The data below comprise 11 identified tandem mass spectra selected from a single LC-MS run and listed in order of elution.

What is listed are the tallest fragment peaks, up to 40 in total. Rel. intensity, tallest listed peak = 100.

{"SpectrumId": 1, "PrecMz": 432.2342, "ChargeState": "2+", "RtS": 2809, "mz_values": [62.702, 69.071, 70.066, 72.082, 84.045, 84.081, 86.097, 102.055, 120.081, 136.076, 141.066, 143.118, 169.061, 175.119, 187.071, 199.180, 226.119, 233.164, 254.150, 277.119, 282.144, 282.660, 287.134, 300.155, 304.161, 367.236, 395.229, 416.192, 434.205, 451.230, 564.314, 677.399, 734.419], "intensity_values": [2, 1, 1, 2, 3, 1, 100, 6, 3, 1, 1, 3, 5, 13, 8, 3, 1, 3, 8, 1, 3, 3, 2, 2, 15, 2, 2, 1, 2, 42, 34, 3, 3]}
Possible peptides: {"EGILFER": "99%"}
Theoretical neutral mass: 862.4549 Da
Cleavages seen: 6 of 6
Peak identities: 86.097 -> Imm-L/I, 451.230 -> y_3, 564.314 -> y_4, 304.161 -> y_2, 175.119 -> y_1, 187.071 -> b_2, 102.055 -> a_1, 169.061 -> b_2-H2O, 120.081 -> Imm-F, 734.419 -> y_6, 84.045 -> Imm-E-H2O, 677.399 -> y_5, 282.144 -> b_3-H2O, 282.660 -> y_4²⁺, 300.155 -> b_3, 395.229 -> b_4-H2O, 287.134 -> y_2-NH3, 434.205 -> y_3-NH3, 277.119 -> internal FE

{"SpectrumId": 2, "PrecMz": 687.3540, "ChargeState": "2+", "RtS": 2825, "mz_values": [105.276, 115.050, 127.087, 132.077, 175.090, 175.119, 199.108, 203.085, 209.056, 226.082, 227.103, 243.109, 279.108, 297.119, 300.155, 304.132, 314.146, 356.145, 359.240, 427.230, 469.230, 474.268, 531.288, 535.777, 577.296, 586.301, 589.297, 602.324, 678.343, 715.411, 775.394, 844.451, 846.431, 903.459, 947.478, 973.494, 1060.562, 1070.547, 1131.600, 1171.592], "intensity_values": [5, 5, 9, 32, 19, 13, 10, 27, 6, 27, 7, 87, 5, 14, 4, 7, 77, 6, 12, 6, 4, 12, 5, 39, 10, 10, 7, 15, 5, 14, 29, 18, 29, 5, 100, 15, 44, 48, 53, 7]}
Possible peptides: {"NQAITASVDDALR": "99%"}
Theoretical neutral mass: 1372.6947 Da
Cleavages seen: 9 of 12
Peak identities: 947.478 -> y_9, 243.109 -> b_2, 314.146 -> b_3, 1131.600 -> y_11, 1060.562 -> y_10, 775.394 -> y_7, 846.431 -> y_8, 226.082 -> b_2-NH3, 297.119 -> b_3-NH3, 175.119 -> y_1, 474.268 -> y_4, 359.240 -> y_3, 589.297 -> y_5, 427.230 -> b_4, 678.343 -> p-H2O²⁺, 300.155 -> internal DAL
Probable second peptide in the scan: AMTPEELAQVER [z=2] - 203.085 -> b_2, 304.132 -> b_3, 531.288 -> y_4, 602.324 -> y_5, 715.411 -> y_6, 844.451 -> y_7, 973.494 -> y_8, 1070.547 -> y_9, 1171.592 -> y_10

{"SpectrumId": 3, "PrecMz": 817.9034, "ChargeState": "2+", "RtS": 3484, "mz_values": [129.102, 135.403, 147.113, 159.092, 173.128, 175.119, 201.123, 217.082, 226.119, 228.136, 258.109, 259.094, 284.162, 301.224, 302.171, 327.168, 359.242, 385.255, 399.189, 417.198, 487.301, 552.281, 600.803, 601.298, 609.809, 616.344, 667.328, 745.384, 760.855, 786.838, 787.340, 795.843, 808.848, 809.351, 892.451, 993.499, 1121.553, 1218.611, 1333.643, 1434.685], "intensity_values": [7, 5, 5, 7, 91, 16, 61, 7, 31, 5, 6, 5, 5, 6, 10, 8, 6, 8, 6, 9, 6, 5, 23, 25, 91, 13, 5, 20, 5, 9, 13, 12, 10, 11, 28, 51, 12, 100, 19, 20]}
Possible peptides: {"SITDPQTFEEQALR": "99%"}
Theoretical neutral mass: 1633.7948 Da
Cleavages seen: 11 of 13
Peak identities: 1218.611 -> y_10, 609.809 -> y_10²⁺, 173.128 -> a_2, 201.123 -> b_2, 993.499 -> y_8, 226.119 -> internal PQ, 892.451 -> y_7, 601.298 -> y_10-NH3²⁺, 600.803 -> y_10-H2O²⁺, 745.384 -> y_6, 1434.685 -> y_12, 1333.643 -> y_11, 175.119 -> y_1, 616.344 -> y_5, 1121.553 -> y_9, 302.171 -> b_3, 417.198 -> b_4, 327.168 -> internal PQT, 217.082 -> internal TD, 487.301 -> y_4, 359.242 -> y_3, 399.189 -> b_4-H2O, 258.109 -> internal EQ, 667.328 -> y_11²⁺, 259.094 -> internal EE, 284.162 -> b_3-H2O, 552.281 -> y_9-H2O²⁺

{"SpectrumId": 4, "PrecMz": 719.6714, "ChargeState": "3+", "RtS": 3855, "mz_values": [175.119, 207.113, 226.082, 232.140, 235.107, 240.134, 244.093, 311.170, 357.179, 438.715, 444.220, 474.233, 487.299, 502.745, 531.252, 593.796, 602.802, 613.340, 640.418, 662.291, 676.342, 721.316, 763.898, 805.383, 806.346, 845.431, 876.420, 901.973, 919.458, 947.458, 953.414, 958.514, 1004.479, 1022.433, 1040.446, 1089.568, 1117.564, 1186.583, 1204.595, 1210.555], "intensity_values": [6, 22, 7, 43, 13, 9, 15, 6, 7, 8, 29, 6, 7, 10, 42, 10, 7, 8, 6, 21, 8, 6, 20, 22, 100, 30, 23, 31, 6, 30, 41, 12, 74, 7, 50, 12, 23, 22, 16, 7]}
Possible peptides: {"YRDQLEAAGLSFSGMSPDGR": "99%"}
Theoretical neutral mass: 2155.9957 Da
Cleavages seen: 13 of 19
Peak identities: 806.346 -> y_8, 1004.479 -> b_9, 1040.446 -> y_10, 232.140 -> y_2, 531.252 -> y_5, 953.414 -> y_9, 947.458 -> b_8, 444.220 -> y_4, 1117.564 -> b_10, 876.420 -> b_7, 805.383 -> b_6, 1186.583 -> b_11-H2O, 207.113 -> internal SF-CO, 662.291 -> y_6, 1204.595 -> b_11, 244.093 -> internal DQ, 235.107 -> internal SF, 1089.568 -> a_10, 502.745 -> b_9²⁺, 593.796 -> b_11-H2O²⁺, 676.342 -> b_5, 438.715 -> b_7²⁺, 1022.433 -> y_10-H2O, 1210.555 -> y_12, 602.802 -> b_11²⁺, 357.179 -> internal DQL, 175.119 -> y_1, 919.458 -> a_8, 474.233 -> b_8²⁺

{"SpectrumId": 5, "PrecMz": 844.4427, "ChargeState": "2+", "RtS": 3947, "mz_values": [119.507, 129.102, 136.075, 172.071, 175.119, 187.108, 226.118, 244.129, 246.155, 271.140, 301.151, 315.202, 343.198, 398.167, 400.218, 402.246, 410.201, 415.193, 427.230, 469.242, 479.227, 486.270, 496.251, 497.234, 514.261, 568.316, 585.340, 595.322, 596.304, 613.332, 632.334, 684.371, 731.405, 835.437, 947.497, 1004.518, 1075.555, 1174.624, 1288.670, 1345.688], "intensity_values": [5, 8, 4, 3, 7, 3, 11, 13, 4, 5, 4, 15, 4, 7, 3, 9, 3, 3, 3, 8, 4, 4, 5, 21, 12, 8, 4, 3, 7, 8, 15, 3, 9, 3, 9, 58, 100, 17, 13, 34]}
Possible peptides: {"VSGVGNVAGCLVTEGVAR": "90%"}
Peak identities: 1075.555 -> y_11, 1004.518 -> y_10, 1345.688 -> y_14, 497.234 -> b_6-NH3, 1174.624 -> y_12, 632.334 -> y_6, 315.202 -> a_4, 244.129 -> b_3, 1288.670 -> y_13, 514.261 -> b_6, 226.118 -> b_3-H2O, 402.246 -> y_4, 731.405 -> y_7, 947.497 -> y_9, 613.332 -> b_7, 596.304 -> b_7-NH3, 175.119 -> y_1, 496.251 -> b_6-H2O, 271.140 -> internal VGN, 343.198 -> b_4, 486.270 -> a_6, 246.155 -> y_2, 301.151 -> internal SGVG, 187.108 -> b_2, 835.437 -> p-H2O²⁺, 400.218 -> b_5, 172.071 -> internal GN, 595.322 -> b_7-H2O, 684.371 -> b_8

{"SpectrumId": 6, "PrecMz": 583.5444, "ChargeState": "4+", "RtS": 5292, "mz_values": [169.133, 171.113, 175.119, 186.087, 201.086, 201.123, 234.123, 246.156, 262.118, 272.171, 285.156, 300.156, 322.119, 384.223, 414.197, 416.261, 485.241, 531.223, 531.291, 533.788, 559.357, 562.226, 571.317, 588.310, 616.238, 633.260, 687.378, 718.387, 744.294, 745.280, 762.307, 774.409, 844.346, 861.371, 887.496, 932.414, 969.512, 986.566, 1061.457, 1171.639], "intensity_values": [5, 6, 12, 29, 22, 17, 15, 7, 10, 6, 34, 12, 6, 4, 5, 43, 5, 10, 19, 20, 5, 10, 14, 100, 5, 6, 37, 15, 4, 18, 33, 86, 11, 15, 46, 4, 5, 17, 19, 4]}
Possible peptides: {"NFGQDAEVAEVGQVLSVGDGIAR": "99%"}
Theoretical neutral mass: 2330.1503 Da
Cleavages seen: 17 of 22
Peak identities: 588.310 -> y_6, 774.409 -> y_8, 887.496 -> y_9, 416.261 -> y_4, 687.378 -> y_7, 285.156 -> internal VGQ, 762.307 -> b_7, 186.087 -> internal GQ, 201.086 -> internal AE, 1061.457 -> b_10, 531.291 -> y_5, 745.280 -> b_7-NH3, 986.566 -> y_10, 201.123 -> internal LS, 861.371 -> b_8, 234.123 -> a_2, 175.119 -> y_1, 300.156 -> internal AEV, 844.346 -> b_8-NH3, 262.118 -> b_2, 562.226 -> b_5, 246.156 -> y_2, 171.113 -> internal VA, 633.260 -> b_6, 414.197 -> internal EVGQ, 616.238 -> b_6-NH3, 744.294 -> b_7-H2O, 932.414 -> b_9, 384.223 -> internal VGQV, 1171.639 -> y_12

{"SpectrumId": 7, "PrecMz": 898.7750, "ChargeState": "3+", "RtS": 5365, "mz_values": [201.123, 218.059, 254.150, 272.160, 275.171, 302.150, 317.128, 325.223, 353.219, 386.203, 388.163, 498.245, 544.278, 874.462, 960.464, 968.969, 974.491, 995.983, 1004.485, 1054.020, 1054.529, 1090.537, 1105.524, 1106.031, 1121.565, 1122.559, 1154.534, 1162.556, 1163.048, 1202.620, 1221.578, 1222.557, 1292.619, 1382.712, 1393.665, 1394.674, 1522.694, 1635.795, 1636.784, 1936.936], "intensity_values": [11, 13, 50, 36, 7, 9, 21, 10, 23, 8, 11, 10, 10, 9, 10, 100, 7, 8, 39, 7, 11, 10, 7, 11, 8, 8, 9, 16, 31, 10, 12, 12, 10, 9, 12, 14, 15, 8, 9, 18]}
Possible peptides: {"GITVNCVAPGFIETAMTDKLNDEQK": "90%"}
Peak identities: 968.969 -> y_17²⁺, 254.150 -> b_3-H2O, 1004.485 -> y_18²⁺, 272.160 -> b_3, 1163.048 -> y_21²⁺ 13C, 353.219 -> b_4-H2O, 317.128 -> internal VNC, 1936.936 -> y_17, 1162.556 -> y_21²⁺, 1522.694 -> y_13, 1394.674 -> y_12 13C, 218.059 -> internal NC, 1393.665 -> y_12, 1221.578 -> y_10, 388.163 -> internal NCVA, 201.123 -> internal TV, 1106.031 -> y_20²⁺ 13C, 1054.529 -> y_19²⁺ 13C, 960.464 -> y_17-NH3²⁺, 544.278 -> internal PGFIE, 1090.537 -> y_9, 1292.619 -> y_11, 302.150 -> internal PGF, 874.462 -> y_7, 1635.795 -> y_14, 995.983 -> y_18-NH3²⁺, 386.203 -> y_3-H2O, 275.171 -> y_2, 1054.020 -> y_19²⁺, 1105.524 -> y_20²⁺

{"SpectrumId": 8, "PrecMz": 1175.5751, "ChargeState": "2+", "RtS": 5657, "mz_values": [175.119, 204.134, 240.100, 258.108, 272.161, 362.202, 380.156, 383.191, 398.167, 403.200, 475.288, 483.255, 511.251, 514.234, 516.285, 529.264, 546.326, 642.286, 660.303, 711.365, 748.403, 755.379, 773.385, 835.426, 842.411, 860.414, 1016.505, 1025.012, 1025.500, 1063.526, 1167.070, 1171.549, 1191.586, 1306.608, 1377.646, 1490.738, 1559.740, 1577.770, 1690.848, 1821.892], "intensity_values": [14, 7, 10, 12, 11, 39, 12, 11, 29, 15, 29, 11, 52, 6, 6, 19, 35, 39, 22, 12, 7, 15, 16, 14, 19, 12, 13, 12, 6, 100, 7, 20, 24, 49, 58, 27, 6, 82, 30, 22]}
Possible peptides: {"EQTGLMISLADQPMSCVALGTGK": "90%"}
Peak identities: 1063.526 -> y_11, 1577.770 -> y_16, 1377.646 -> y_14, 511.251 -> b_5-H2O, 1306.608 -> y_13, 642.286 -> b_6-H2O, 362.202 -> y_4, 546.326 -> y_6, 1690.848 -> y_17, 398.167 -> b_4-H2O, 475.288 -> y_5, 1490.738 -> y_15, 1191.586 -> y_12, 660.303 -> b_6, 1821.892 -> y_18, 842.411 -> b_8-H2O, 529.264 -> b_5, 773.385 -> b_7, 755.379 -> b_7-H2O, 403.200 -> internal TGLM, 835.426 -> y_9, 860.414 -> b_8, 258.108 -> b_2, 272.161 -> internal TGL, 240.100 -> b_2-H2O, 748.403 -> y_8, 1167.070 -> p-NH3²⁺, 204.134 -> y_2, 1559.740 -> y_16-H2O

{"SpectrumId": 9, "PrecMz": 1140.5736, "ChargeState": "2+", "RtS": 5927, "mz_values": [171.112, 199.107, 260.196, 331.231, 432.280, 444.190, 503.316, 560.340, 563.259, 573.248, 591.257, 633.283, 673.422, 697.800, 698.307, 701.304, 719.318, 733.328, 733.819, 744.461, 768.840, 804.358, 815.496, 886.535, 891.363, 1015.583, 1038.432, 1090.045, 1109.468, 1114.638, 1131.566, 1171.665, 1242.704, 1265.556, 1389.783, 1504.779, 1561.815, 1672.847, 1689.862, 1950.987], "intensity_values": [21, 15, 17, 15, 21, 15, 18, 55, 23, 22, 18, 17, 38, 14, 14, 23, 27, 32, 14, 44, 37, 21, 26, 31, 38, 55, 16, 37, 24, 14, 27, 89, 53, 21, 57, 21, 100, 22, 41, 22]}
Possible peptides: {"TPMGGFQGDFAGVEAAALGATAIK": "99%"}
Theoretical neutral mass: 2279.1256 Da
Cleavages seen: 21 of 23
Peak identities: 1561.815 -> y_17, 1171.665 -> y_13, 1389.783 -> y_15, 560.340 -> y_6, 1015.583 -> y_11, 1242.704 -> y_14, 744.461 -> y_8, 1689.862 -> y_18, 673.422 -> y_7, 891.363 -> b_9, 1090.045 -> y_23²⁺, 886.535 -> y_10, 1131.566 -> p-H2O²⁺, 719.318 -> b_7, 815.496 -> y_9, 1109.468 -> b_11, 563.259 -> a_6, 701.304 -> b_7-H2O, 1672.847 -> y_18-NH3, 1950.987 -> y_21, 573.248 -> b_6-H2O, 1265.556 -> b_13, 432.280 -> y_4, 1504.779 -> y_16, 171.112 -> a_2, 591.257 -> b_6, 503.316 -> y_5, 260.196 -> y_2, 1038.432 -> b_10, 331.231 -> y_3, 199.107 -> b_2, 444.190 -> b_5, 1114.638 -> y_12

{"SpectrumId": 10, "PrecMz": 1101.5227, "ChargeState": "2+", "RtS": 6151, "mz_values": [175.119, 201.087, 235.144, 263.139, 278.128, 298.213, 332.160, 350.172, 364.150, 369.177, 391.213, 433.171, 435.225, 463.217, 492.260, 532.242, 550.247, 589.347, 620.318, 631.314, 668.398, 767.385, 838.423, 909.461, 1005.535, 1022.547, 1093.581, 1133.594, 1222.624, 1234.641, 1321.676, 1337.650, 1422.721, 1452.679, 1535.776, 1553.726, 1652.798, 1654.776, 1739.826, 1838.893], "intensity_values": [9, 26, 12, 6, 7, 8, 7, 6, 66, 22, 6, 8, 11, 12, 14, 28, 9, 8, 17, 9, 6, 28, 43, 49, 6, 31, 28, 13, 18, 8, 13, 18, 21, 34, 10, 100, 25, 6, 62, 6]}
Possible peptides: {"AEYVSVTDDEALAAFQTLCR": "90%"}
Peak identities: 1553.726 -> y_14, 364.150 -> b_3, 1739.826 -> y_16, 909.461 -> y_8, 838.423 -> y_7, 1452.679 -> y_13, 1022.547 -> y_9, 532.242 -> b_5-H2O, 767.385 -> y_6, 1093.581 -> y_10, 201.087 -> b_2, 1652.798 -> y_15, 1337.650 -> y_12, 1222.624 -> y_11, 620.318 -> y_5, 492.260 -> y_4, 463.217 -> b_4, 235.144 -> internal YV-CO, 435.225 -> a_4, 631.314 -> b_6-H2O, 175.119 -> y_1, 550.247 -> b_5, 332.160 -> internal YVS-H2O, 278.128 -> y_2, 350.172 -> internal YVS, 1838.893 -> y_17, 263.139 -> internal YV, 391.213 -> y_3
Probable second peptide in the scan: ALILEQLTSTGATDLSPFAVR [z=2] - 298.213 -> b_3, 589.347 -> y_5, 668.398 -> b_6, 1005.535 -> y_9, 1133.594 -> y_11, 1234.641 -> y_12, 1321.676 -> y_13, 1422.721 -> y_14

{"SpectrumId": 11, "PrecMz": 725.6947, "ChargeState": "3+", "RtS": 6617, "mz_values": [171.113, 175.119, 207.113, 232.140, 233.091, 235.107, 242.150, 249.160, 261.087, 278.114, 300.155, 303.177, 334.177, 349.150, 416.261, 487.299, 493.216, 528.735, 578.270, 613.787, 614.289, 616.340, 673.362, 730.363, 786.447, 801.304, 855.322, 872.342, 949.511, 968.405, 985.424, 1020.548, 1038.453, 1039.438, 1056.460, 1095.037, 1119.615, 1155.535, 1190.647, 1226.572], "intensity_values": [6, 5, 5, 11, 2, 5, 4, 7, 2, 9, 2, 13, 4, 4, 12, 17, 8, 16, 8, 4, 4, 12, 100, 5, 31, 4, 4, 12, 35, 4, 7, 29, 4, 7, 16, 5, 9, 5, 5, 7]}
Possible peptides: {"YNASDSYALAVAYLGEAIAGR": "99%"}
Theoretical neutral mass: 2174.0644 Da
Cleavages seen: 16 of 20
Peak identities: 673.362 -> y_7, 949.511 -> y_9, 786.447 -> y_8, 1020.548 -> y_10, 487.299 -> y_5, 1056.460 -> b_10, 303.177 -> y_3, 616.340 -> y_6, 872.342 -> b_8, 416.261 -> y_4, 232.140 -> y_2, 1119.615 -> y_11, 278.114 -> b_2, 985.424 -> b_9, 1039.438 -> b_10-NH3, 1226.572 -> b_12, 171.113 -> internal AV, 175.119 -> y_1, 207.113 -> internal YA-CO, 1155.535 -> b_11, 1190.647 -> y_12, 235.107 -> internal YA, 968.405 -> b_9-NH3, 855.322 -> b_8-NH3, 1038.453 -> b_10-H2O, 349.150 -> b_3, 334.177 -> internal VAY, 801.304 -> b_7, 242.150 -> internal AVA, 300.155 -> internal LGE, 261.087 -> b_2-NH3

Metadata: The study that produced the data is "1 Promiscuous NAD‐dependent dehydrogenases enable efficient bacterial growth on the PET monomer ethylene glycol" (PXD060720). Sample: Paracoccus denitrificans SD1. Sample details: material: cells. Peptides were produced with trypsin as the protease. How were the spectra acquired? On Orbitrap Exploris 480, using HCD.